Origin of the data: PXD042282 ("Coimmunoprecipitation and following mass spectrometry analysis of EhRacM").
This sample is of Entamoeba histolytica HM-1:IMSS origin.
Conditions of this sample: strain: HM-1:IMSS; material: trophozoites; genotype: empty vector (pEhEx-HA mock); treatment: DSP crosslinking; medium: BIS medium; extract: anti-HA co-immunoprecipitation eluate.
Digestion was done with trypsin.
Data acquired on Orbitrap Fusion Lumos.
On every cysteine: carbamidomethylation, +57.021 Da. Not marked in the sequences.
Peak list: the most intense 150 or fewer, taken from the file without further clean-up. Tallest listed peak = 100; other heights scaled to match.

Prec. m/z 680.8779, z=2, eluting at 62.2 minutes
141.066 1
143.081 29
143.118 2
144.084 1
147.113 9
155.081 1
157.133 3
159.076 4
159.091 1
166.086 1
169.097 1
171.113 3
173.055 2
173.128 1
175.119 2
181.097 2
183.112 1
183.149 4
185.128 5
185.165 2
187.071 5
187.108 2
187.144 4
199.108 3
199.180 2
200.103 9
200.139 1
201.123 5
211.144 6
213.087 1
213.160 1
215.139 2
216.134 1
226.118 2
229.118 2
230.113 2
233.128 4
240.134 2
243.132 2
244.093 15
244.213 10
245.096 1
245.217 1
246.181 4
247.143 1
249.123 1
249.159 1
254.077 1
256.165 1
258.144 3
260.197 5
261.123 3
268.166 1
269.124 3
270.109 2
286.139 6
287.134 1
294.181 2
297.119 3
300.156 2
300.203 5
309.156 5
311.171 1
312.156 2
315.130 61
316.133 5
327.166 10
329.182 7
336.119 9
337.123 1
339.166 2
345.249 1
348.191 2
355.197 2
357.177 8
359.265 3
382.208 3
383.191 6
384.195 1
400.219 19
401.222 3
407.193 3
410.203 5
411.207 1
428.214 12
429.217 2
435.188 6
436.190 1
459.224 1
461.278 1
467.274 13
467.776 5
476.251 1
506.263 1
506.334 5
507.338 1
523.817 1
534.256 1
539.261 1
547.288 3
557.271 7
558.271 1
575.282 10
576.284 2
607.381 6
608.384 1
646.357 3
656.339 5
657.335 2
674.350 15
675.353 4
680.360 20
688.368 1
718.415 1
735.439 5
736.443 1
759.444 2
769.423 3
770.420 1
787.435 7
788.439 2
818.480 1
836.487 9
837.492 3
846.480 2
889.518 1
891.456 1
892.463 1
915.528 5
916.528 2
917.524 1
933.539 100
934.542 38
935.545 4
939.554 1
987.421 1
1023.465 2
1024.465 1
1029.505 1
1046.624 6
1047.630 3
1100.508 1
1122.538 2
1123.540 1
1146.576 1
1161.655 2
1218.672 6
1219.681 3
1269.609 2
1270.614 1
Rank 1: AAGDIPTQTFVLK
Confidence: 0.99
Close rivals: none
Modifications: none
Molecular formula: C62H101N15O19
Monoisotopic mass: 1359.7398 Da
Precursor error: +1.1 ppm
Intensity explained: 71%
Measured neutral mass: 1359.741 Da
Order not shown by the fragments: none
Annotated peaks: 143.081 b2 | 144.084 b2 isotope | 147.113 y1 | 171.113 PT-CO internal | 173.055 GD internal | 181.097 PT-H2O internal | 183.149 IP-CO internal | 185.165 VL-CO internal | 199.108 PT internal | 200.103 b3 | 201.123 DI-CO internal | 211.144 IP internal | 213.160 VL internal | 229.118 DI internal | 230.113 TQ internal | 244.093 AGD internal | 245.096 AGD internal isotope | 247.143 FV internal | 249.123 TF internal | 260.197 y2 | 286.139 GDI internal | 287.134 a4 | 297.119 b4-H2O | 309.156 PTQ-H2O internal | 315.130 b4 | 316.133 b4 isotope | 327.166 PTQ internal | 348.191 TFV internal | 357.177 AGDI internal | 359.265 y3 | 383.191 GDIP internal | 384.195 GDIP internal isotope | 400.219 a5 | 401.222 a5 isotope | 410.203 b5-H2O | 411.207 b5-H2O isotope | 428.214 b5 | 429.217 b5 isotope | 461.278 TFVL internal | 467.274 y8²⁺ | 467.776 y8²⁺ isotope | 476.251 QTFV internal | 506.334 y4 | 507.338 y4 isotope | 523.817 y9²⁺ | 575.282 PTQTF internal | 576.284 PTQTF internal isotope | 607.381 y5 | 608.384 y5 isotope | 674.350 PTQTFV internal | 675.353 PTQTFV internal isotope | 718.415 y6-NH3 | 735.439 y6 | 736.443 y6 isotope | 818.480 y7-H2O | 836.487 y7 | 837.492 y7 isotope | 915.528 y8-H2O | 916.528 y8-H2O isotope | 917.524 y8-H2O 2nd isotope | 933.539 y8 | 934.542 y8 isotope | 935.545 y8 2nd isotope | 1046.624 y9 | 1047.630 y9 isotope | 1161.655 y10 | 1218.672 y11 | 1219.681 y11 isotope